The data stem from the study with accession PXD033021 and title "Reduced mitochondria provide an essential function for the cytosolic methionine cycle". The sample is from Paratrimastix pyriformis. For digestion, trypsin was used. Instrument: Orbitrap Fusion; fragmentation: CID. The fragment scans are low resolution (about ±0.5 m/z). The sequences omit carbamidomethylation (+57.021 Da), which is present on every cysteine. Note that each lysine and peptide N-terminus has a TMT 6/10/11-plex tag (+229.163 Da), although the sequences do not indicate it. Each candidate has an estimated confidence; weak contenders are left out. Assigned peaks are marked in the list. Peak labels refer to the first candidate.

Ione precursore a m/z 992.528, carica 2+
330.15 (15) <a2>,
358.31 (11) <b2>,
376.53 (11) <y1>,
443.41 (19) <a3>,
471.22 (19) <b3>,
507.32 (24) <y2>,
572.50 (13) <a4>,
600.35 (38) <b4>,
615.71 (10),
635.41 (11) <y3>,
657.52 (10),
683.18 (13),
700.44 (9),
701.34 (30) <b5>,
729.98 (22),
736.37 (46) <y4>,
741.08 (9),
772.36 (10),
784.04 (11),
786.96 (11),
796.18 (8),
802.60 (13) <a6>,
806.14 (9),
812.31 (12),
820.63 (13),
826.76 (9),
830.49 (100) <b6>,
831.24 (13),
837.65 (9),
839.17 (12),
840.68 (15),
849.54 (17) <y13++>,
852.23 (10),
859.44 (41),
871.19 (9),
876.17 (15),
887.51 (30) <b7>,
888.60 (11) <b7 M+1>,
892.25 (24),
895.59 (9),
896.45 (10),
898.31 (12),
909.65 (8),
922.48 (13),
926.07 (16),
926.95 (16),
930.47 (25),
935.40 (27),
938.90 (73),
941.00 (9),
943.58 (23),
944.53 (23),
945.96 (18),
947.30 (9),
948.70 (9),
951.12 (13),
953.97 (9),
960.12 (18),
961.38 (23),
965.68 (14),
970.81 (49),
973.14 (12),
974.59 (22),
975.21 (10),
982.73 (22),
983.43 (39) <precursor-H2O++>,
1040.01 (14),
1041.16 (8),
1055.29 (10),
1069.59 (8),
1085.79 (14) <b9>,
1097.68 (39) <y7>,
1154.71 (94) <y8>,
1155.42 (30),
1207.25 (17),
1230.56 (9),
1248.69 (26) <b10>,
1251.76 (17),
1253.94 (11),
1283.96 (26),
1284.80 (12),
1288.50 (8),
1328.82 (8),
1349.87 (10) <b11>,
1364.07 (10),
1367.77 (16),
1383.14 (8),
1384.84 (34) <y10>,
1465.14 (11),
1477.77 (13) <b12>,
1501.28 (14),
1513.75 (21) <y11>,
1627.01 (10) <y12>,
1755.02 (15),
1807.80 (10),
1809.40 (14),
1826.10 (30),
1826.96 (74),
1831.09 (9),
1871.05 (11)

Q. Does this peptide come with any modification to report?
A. The answer is no.

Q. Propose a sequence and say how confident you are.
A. GAIETEGPTYTQMK
How sure: secure, 99%
Not ruled out: none close

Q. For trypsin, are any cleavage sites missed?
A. Zero missed sites.

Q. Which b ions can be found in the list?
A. b2, b3, b4, b5, b6, b7, b9, b10, b11 and b12.

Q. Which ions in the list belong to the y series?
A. y1, y2, y3, y4, y7, y8, y10, y11, y12 and y13.

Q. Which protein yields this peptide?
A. Transmembrane protein (PAPYR_4093, A0ABQ8UNV8), residues 61 to 74.